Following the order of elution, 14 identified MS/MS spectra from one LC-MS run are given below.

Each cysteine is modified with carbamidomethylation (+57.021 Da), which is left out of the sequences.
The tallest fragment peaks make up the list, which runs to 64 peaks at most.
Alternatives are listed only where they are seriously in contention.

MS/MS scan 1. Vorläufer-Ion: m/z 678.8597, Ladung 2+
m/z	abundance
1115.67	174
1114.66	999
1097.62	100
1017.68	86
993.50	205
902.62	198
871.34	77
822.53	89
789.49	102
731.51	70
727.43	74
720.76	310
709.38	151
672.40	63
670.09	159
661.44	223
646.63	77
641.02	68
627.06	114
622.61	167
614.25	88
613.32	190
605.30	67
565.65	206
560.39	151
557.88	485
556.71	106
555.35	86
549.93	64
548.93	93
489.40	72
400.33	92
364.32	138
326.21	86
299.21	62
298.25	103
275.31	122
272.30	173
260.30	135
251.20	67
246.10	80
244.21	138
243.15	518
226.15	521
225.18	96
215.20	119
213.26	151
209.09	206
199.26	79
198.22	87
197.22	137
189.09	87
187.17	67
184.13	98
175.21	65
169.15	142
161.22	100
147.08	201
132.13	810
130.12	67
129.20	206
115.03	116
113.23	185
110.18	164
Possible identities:
  NQPDLNDATIKK - 99%
Fragment annotation:
147.08 y1
215.20 a2
225.18 b2-H2O
226.15 b2-NH3
243.15 b2
275.31 y2
489.40 y4
557.88 y10++
560.39 y5
670.09 precursor-H2O++
789.49 y7
902.62 y8
1017.68 y9
1097.62 y10-NH3
1114.66 y10
1115.67 y10 isotope

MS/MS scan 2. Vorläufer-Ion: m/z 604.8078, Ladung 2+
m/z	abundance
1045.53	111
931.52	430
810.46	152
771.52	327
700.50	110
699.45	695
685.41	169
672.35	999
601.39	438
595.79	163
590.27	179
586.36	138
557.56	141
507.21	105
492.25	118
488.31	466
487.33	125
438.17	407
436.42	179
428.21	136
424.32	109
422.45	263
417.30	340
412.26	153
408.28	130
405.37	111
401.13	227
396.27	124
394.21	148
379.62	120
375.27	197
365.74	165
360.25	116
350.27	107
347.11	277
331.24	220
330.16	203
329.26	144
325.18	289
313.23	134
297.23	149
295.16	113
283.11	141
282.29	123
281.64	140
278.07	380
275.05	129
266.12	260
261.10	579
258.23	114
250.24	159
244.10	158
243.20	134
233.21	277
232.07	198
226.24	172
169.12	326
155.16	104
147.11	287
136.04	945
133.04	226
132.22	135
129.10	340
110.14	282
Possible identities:
  YNCVALAGVNK - 99%
Fragment annotation:
129.10 y1-H2O
147.11 y1
243.20 y2-H2O
244.10 y2-NH3
261.10 y2 or b2-NH3
278.07 b2
360.25 y3
417.30 y4
438.17 b3
488.31 y5
590.27 b5-H2O
595.79 precursor-H2O++
601.39 y6
672.35 y7
771.52 y8
931.52 y9
1045.53 y10

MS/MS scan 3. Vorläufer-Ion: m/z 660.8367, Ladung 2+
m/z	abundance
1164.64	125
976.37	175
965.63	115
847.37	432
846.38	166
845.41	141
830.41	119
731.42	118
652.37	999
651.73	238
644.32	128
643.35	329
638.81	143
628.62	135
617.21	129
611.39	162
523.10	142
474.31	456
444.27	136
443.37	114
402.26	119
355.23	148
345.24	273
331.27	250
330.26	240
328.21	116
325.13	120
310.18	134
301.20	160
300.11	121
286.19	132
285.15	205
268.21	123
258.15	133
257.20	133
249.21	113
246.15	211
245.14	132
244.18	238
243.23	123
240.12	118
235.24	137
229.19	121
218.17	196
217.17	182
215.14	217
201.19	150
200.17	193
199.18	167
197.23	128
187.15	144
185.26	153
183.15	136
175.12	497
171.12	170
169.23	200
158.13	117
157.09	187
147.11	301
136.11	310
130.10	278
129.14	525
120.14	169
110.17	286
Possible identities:
  RGSFAAAADELGR - 99%
Fragment annotation:
120.14 immonium F
129.14 a1
157.09 y1-H2O
175.12 y1
215.14 y2-NH3
301.20 b3
328.21 y3-NH3
345.24 y3
474.31 y4
643.35 b7-H2O or y6-NH3
651.73 precursor-H2O++
731.42 y7
830.41 b9-NH3
847.37 b9
976.37 b10
1164.64 y12

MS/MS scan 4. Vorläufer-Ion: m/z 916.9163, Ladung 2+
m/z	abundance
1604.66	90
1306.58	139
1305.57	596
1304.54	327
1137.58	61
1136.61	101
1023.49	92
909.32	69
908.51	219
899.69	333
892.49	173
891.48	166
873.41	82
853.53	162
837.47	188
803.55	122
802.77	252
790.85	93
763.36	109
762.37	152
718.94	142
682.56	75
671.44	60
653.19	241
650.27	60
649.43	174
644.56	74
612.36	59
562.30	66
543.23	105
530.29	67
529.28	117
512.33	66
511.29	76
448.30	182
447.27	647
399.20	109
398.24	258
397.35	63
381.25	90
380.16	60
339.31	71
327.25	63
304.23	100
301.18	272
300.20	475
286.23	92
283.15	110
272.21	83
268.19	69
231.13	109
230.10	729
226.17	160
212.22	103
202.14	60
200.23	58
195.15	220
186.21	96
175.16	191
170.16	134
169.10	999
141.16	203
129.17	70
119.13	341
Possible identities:
  TQPAMPANMELSDGSQR - 99%
Fragment annotation:
175.16 y1
202.14 a2
212.22 b2-H2O
230.10 b2
286.23 y2-NH3
327.25 b3
380.16 b4-H2O
381.25 b4-NH3
398.24 b4
447.27 y4
448.30 y4 isotope
511.29 b5-H2O
529.28 b5
562.30 y5
649.43 y6
650.27 y6 isotope
762.37 y7
873.41 y8-H2O
891.48 y8
1136.61 y10
1137.58 y10 isotope
1304.54 y12

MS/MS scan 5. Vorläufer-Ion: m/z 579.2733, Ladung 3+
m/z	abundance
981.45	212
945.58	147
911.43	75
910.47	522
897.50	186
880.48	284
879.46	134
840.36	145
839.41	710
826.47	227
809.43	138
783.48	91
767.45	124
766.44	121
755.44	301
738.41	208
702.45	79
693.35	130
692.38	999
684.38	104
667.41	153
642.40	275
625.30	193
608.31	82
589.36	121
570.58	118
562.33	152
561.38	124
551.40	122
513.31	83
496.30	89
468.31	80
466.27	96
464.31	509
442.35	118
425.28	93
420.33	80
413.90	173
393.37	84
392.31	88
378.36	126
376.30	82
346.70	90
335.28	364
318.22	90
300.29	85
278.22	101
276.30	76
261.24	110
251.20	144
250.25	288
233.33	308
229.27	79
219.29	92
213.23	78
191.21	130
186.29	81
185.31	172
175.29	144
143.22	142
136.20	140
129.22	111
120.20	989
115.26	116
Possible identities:
  AAANNAELAAFIDECR - 99%
Fragment annotation:
120.20 immonium F
143.22 b2
175.29 y1
318.22 y2-NH3
335.28 y2
346.70 y5++
378.36 b8++
413.90 b9++
420.33 y6++
425.28 b5-NH3
442.35 b5
464.31 y3
496.30 b6-NH3
513.31 b6
625.30 b7-NH3
642.40 b7
692.38 y5
693.35 y5 isotope
755.44 b8
826.47 b9
839.41 y6
840.36 y6 isotope
879.46 b10-H2O
897.50 b10
910.47 y7
911.43 y7 isotope
981.45 y8

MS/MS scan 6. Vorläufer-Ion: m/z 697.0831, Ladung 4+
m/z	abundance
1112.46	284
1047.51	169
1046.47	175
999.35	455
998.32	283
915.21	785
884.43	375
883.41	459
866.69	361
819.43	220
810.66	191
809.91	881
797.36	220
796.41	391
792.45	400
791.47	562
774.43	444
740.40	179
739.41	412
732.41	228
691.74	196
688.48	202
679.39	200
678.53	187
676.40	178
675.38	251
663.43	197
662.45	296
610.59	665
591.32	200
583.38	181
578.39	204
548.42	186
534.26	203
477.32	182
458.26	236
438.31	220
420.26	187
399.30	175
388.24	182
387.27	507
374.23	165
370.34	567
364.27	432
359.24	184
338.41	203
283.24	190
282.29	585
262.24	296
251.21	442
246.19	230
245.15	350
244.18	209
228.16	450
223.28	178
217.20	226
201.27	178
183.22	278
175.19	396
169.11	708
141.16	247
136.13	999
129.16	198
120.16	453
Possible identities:
  LHLIANEPGTYDGISASYSGPGFSGM[+15.9949]K - 90%
Fragment annotation:
120.16 immonium F
129.16 y1-H2O
136.13 immonium Y
223.28 a2
251.21 b2
364.27 b3
370.34 y7++
420.26 y4-H2O
438.31 y4
477.32 b4
548.42 b5
662.45 b6
691.74 b13++
739.41 y7
740.40 y7 isotope
774.43 b7-NH3
791.47 b7 or b15++
796.41 y8
797.36 y8 isotope
883.41 y9
998.32 y20++
1046.47 y10

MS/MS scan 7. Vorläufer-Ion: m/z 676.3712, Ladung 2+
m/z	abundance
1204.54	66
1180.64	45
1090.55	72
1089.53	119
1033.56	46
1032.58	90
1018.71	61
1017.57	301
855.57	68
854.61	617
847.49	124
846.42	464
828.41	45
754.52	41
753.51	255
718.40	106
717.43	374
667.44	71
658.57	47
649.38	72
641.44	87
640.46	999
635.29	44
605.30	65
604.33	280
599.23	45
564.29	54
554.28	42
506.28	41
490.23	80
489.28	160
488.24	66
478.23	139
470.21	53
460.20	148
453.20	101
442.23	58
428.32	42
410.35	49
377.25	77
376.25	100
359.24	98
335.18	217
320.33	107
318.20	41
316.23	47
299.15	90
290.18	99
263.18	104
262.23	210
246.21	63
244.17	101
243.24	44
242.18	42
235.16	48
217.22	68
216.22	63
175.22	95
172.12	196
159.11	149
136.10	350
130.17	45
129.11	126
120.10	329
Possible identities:
  GNYYTLPLAIAR - 99%
Fragment annotation:
136.10 immonium Y
172.12 b2
175.22 y1
246.21 y2
318.20 b3-NH3
335.18 b3
359.24 y3
470.21 a4
599.23 b5
640.46 y6
641.44 y6 isotope
667.44 precursor-H2O++
753.51 y7
754.52 y7 isotope
854.61 y8
855.57 y8 isotope
1017.57 y9
1018.71 y9 isotope
1089.53 b10-NH3
1090.55 b10-NH3 isotope
1180.64 y10

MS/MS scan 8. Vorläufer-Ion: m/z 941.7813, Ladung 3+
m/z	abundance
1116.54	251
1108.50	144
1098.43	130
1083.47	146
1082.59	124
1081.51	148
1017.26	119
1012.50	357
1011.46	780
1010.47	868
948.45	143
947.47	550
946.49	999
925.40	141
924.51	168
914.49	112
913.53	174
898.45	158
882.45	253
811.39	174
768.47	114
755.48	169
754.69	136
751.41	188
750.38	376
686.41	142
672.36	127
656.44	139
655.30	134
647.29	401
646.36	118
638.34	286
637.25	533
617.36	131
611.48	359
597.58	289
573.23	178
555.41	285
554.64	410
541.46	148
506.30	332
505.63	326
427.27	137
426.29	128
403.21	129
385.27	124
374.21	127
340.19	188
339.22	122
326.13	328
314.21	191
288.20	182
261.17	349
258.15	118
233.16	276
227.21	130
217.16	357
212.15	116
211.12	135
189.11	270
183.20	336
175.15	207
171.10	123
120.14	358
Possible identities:
  SEPIDANYHAPEIAFSAPYLSEM[+15.9949]VR - 99%
Fragment annotation:
120.14 immonium F
175.15 y1
189.11 a2
211.12 y3++
217.16 b2
314.21 b3
403.21 y3-H2O
427.27 b4
541.46 y9++
637.25 y5
638.34 y5 isotope
750.38 y6
751.41 y6 isotope
913.53 y7
914.49 y7 isotope
1010.47 y8
1081.51 y9
1082.59 y9 isotope
1098.43 b10

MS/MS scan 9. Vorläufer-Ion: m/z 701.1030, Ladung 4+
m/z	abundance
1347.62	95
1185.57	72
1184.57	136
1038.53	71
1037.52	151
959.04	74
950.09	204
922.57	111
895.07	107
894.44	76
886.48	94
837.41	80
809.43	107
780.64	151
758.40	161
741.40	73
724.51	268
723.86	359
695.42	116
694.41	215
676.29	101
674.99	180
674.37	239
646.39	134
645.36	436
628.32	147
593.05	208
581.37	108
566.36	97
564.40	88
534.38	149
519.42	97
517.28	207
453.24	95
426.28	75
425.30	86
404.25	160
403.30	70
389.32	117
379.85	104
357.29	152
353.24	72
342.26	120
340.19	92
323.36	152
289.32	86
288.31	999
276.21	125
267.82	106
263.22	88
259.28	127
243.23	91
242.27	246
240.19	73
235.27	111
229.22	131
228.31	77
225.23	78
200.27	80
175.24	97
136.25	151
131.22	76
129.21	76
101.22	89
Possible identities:
  LQM[+15.9949]QQLQQNNIVYFDLDKYDIR - 99%
Fragment annotation:
136.25 immonium Y
175.24 y1
225.23 b2-NH3
242.27 b2
259.28 b4++
288.31 y2
323.36 b5++
379.85 b6++
389.32 b3
403.30 y3
517.28 b4
519.42 y8++
566.36 y4
593.05 y9++
628.32 b5-NH3
645.36 b5
646.39 b5 isotope
674.37 y10++
694.41 y5
695.42 y5 isotope
723.86 y11++
741.40 b6-NH3
758.40 b6
780.64 y12++
809.43 y6
837.41 y13++
886.48 b7
894.44 y14++
922.57 y7
1037.52 y8
1038.53 y8 isotope
1184.57 y9
1185.57 y9 isotope
1347.62 y10

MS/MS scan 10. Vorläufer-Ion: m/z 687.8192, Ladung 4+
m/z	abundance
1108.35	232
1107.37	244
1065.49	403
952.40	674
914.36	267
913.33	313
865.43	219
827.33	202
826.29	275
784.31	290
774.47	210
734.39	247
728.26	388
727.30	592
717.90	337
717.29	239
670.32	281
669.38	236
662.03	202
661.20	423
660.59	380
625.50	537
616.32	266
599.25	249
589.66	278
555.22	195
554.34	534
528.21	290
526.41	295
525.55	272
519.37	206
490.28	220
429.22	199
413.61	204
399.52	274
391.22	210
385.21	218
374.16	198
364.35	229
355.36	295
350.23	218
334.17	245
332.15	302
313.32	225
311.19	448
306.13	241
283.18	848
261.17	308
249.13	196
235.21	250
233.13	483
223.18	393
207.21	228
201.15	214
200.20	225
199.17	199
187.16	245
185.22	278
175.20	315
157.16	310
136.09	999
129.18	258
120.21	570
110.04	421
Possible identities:
  TMSHAAQVASAM[+15.9949]ILAAAGHEDDFMTR - 99%
Fragment annotation:
110.04 immonium H
120.21 immonium F
157.16 y1-H2O
175.20 y1
233.13 b2
364.35 b7++
413.61 b8++
429.22 a4
528.21 b5
554.34 y4
555.22 y4 isotope
599.25 b6
625.50 y11++
669.38 y5
717.29 y13++
727.30 b7
784.31 y6
826.29 b8
913.33 y7
1107.37 y9

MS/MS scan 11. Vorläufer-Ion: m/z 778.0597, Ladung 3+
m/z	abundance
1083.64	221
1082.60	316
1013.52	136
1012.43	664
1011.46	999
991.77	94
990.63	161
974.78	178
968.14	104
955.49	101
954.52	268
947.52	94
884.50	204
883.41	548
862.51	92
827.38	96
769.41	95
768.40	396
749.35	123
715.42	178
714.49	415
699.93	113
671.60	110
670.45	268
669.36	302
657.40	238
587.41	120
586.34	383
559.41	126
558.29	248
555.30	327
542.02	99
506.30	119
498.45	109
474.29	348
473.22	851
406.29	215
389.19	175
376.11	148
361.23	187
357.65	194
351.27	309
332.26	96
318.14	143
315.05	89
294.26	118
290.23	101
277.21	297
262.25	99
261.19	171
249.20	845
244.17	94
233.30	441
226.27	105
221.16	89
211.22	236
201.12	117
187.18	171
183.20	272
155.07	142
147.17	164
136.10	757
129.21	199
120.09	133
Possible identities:
  LYPLFDIAGPYAGADVNGFGFK - 99%
Fragment annotation:
120.09 immonium F
136.10 immonium Y
147.17 y1
249.20 a2
277.21 b2
294.26 y2
351.27 y3
498.45 y4
506.30 y10++
542.02 y11++
555.30 y5
669.36 y6
749.35 b6
768.40 y7
769.41 y7 isotope
862.51 b7
883.41 y8
884.50 y8 isotope
954.52 y9
955.49 y9 isotope
990.63 b9
1011.46 y10
1012.43 y10 isotope
1082.60 y11
1083.64 y11 isotope

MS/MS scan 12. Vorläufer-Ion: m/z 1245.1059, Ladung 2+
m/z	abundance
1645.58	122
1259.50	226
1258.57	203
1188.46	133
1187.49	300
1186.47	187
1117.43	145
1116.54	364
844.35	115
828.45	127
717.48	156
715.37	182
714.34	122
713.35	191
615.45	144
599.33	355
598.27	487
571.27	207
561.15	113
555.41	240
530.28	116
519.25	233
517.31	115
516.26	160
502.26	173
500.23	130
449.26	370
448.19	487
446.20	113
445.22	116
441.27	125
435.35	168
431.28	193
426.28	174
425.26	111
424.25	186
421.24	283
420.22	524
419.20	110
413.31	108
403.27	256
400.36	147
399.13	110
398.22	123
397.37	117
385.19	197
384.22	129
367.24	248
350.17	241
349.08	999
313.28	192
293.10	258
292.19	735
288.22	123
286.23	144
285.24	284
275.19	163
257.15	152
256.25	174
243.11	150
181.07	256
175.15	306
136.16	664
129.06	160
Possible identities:
  YQGVVGLEGDTLAACLEDYFLR - 90%
Fragment annotation:
175.15 y1
275.19 b2-NH3
288.22 y2
292.19 b2
349.08 b3
350.17 b3 isotope
420.22 a4
431.28 b4-NH3
435.35 y3
448.19 b4
519.25 a5
530.28 b5-NH3
598.27 y4
713.35 y5
717.48 b7
828.45 b8-H2O
1186.47 y9

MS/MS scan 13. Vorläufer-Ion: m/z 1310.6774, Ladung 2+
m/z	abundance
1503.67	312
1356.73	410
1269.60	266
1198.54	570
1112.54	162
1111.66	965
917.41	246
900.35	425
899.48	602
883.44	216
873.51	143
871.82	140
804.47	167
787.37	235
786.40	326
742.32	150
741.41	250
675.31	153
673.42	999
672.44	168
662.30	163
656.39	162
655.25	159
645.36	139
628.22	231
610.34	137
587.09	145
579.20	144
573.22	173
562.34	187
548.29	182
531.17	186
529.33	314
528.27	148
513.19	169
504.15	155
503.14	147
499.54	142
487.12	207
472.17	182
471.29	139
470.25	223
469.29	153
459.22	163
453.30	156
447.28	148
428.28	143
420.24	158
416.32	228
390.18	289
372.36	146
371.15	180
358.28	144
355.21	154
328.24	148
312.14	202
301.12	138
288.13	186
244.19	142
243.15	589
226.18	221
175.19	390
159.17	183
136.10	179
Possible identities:
  NQFGGWNLSLFSASPDLLGSLQLR - 99%
Fragment annotation:
159.17 immonium W
175.19 y1
226.18 b2-NH3
243.15 b2
288.13 y2
390.18 b3
416.32 y3
447.28 b4
487.12 b5-NH3
504.15 b5
529.33 y4
656.39 y6-NH3
662.30 a6
672.44 b6-H2O
673.42 y6
786.40 y7
804.47 b7
899.48 y8
900.35 y8 isotope
917.41 b8
1111.66 y10
1112.54 y10 isotope
1198.54 y11
1269.60 y12
1356.73 y13
1503.67 y14

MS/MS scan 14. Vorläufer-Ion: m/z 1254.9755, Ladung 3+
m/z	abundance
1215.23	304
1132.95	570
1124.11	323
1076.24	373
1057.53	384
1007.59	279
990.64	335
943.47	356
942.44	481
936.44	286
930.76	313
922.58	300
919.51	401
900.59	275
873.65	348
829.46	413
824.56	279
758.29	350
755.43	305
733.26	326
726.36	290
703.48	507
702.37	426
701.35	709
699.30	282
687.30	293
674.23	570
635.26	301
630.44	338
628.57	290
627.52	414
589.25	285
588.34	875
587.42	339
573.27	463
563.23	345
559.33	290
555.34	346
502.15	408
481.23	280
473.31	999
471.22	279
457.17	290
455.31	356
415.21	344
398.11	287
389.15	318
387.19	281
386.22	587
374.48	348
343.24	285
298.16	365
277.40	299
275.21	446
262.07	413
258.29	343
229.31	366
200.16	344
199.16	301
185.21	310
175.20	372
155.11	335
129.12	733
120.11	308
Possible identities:
  AKADSDIGALDLTLDIGNAAFSTVFSRPVTENPTQK - 90%
Fragment annotation:
120.11 immonium F
129.12 y1-H2O
200.16 b2
275.21 y2
386.22 b4
415.21 b9++
473.31 y4 or b5
587.42 y5
588.34 b6
589.25 b6 isotope
701.35 b7
702.37 b7 isotope
755.43 y21+++
829.46 b9
942.44 b10
943.47 b10 isotope
990.64 y18++
1057.53 b11
1076.24 y20++
1132.95 y21++

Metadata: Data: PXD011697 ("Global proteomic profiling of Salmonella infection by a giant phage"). Source organism: Salmonella phage SPN3US. Experimental condition: material: cells; medium: M9CA medium with glucose. The protein sample was treated with trypsin for digestion. Instrument | Orbitrap Fusion Lumos. Fragments were measured at unit resolution, so match them within 0.5 m/z.